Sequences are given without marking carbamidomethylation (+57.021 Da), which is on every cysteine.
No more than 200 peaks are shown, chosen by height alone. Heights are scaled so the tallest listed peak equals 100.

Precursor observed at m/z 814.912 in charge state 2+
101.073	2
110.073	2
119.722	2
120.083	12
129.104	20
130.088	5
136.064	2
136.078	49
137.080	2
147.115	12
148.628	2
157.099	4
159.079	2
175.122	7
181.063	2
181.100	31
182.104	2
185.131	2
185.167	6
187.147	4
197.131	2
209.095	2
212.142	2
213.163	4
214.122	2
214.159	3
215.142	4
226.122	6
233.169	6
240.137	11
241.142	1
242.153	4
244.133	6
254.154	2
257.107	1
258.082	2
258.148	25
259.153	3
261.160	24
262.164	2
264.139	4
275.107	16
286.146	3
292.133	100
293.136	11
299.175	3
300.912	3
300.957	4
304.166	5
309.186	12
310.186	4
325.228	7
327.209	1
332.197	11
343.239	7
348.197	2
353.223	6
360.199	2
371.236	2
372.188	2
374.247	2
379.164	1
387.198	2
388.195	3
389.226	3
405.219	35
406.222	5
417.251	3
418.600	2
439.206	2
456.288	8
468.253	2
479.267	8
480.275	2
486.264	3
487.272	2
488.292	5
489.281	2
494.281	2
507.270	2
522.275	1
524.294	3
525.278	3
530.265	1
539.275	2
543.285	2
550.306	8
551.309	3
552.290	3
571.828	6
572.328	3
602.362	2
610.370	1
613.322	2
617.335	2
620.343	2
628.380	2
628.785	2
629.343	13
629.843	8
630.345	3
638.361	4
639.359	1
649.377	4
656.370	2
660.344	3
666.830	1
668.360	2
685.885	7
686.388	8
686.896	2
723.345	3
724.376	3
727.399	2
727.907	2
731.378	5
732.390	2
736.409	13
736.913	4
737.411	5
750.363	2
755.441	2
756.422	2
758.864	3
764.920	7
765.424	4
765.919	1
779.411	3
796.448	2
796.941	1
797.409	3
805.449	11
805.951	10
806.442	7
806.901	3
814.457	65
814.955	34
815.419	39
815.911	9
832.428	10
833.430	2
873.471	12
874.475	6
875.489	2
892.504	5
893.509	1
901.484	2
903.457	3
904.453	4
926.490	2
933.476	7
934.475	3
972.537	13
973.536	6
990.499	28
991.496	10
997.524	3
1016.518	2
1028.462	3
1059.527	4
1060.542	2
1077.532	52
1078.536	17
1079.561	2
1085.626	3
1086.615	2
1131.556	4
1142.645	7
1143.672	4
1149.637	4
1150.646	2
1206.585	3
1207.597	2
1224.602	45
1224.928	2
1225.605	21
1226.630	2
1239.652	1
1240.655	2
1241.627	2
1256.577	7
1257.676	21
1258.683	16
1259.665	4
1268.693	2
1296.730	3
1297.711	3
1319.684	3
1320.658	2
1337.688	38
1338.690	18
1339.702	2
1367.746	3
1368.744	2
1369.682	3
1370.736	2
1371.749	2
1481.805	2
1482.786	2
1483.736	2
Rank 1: YQLFSGTTNEAIER
Assignment confidence: 0.99
Theoretical neutral mass: 1627.7842 Da | Intensity explained: 41% | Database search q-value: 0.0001 | Taxon: Brochothrix thermosphacta | Order not shown by the fragments: Y1-Q2
Fragment annotation: 175.122 = y(1) +R; 304.166 = y(2) +E; 417.251 = y(3) +I; 488.292 = y(4) +A; 617.335 = y(5) +E; 731.378 = y(6) +N; 832.428 = y(7) +T; 933.476 = y(8) +T; 990.499 = y(9) +G; 1077.532 = y(10) +S; 539.275 = y(10)(2+); 1224.602 = y(11) +F; 1337.688 = y(12) +L; 292.133 = b(2) +YQ; 405.219 = b(3) +L; 552.290 = b(4) +F; 1059.527 = y(10)-H2O; 530.265 = y(10)-H2O(2+); 1206.585 = y(11)-H2O; 1319.684 = y(12)-H2O; 1320.658 = y(12)-NH3; 660.344 = y(12)-H2O(2+); 724.376 = y(13)-H2O(2+); 275.107 = b(2)-NH3; 388.195 = b(3)-NH3; 264.139 = a(2); 524.294 = a(4); 159.079 = internal GT; 185.131 = internal AI; 214.159 = internal QL-CO; 242.153 = internal QL; 348.197 = internal LFS; 389.226 = internal QLF; 101.073 = Q immonium; 120.083 = F immonium; 136.078 = Y immonium; 137.080 = Y immonium isotope; 293.136 = b(2) isotope; 406.222 = b(3) isotope; 833.430 = y(7) isotope; 934.475 = y(8) isotope; 991.496 = y(9) isotope; 1078.536 = y(10) isotope; 1207.597 = y(11)-H2O isotope; 1225.605 = y(11) isotope; 1338.690 = y(12) isotope; 1339.702 = y(12) 2nd isotope

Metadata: Sample conditions: material: bacterial cells; medium: meat simulation medium; time: exponential growth phase. Protein cleavage by trypsin. The mass spectrometer used was Q Exactive HF-X, with HCD as the fragmentation method.